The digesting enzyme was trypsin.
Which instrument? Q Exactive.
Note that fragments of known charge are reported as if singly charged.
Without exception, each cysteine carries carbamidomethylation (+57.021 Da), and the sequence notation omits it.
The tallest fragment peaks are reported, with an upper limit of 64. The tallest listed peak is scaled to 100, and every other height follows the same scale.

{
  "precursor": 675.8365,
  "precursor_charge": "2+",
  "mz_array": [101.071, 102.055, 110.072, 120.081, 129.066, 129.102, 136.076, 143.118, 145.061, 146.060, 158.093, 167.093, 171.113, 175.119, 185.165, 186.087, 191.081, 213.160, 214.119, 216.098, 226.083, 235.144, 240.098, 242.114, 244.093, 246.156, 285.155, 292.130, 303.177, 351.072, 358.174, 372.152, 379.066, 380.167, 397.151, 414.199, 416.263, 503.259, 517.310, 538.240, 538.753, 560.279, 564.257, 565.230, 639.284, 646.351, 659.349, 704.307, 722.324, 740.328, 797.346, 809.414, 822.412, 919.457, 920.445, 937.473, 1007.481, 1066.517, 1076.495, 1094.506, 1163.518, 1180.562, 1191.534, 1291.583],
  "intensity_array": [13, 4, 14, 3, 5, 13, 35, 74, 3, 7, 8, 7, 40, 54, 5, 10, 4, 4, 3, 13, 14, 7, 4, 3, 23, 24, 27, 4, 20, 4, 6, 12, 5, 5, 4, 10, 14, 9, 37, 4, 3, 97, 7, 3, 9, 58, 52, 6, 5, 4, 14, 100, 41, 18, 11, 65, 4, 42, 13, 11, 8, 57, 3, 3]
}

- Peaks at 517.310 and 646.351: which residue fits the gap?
  Subtraction gives 129.041, which matches the residue mass of glutamate (E) (129.043).

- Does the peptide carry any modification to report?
  No.

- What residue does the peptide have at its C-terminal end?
  Arginine (R).

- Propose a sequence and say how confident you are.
  AVNEQYETLQR
Confidence: almost certain
Runners-up: none

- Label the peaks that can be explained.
  101.071: imm Q
102.055: imm E
136.076: imm Y
143.118: a2
158.093: y1-NH3
171.113: b2
175.119: y1
214.119: int VN
216.098: int NE-CO
226.083: int NE-H2O
244.093: int NE
285.155: b3
292.130: int QY
303.177: y2
372.152: int NEQ
414.199: b4
416.263: y3
517.310: y4
646.351: y5
809.414: y6
919.457: y7-H2O
920.445: y7-NH3
937.473: y7
1066.517: y8
1180.562: y9

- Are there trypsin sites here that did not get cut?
  None were missed.

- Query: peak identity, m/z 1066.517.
  Peak at m/z 1066.517, assigned y8: the last 8 residues (EQYETLQR), charge 1+.